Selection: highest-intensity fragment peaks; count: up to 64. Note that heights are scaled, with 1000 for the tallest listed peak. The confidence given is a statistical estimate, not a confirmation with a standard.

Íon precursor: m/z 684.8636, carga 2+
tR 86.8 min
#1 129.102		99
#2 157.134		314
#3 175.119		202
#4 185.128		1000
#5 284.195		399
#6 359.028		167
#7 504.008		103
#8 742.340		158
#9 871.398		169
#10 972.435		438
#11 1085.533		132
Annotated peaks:
- 157.134: a2
- 175.119: y1
- 185.128: b2
- 284.195: b3
- 742.340: y6
- 871.398: y7
- 972.435: y8
- 1085.533: y9
Top hit: LAVLTEAEFYGR (very high, 99%)
Formula: C63H97N15O19
Error: +3.0 ppm
Cleavages seen: 6 of 11
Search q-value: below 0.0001
Precursor neutral mass: 1367.713 Da

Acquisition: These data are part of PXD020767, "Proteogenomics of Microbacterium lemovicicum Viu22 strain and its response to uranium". The origin of the sample is Microbacterium sp. LEw-1055. Experimental condition: strain: Viu22. Cleaved with trypsin. The spectra were recorded on Q Exactive HF.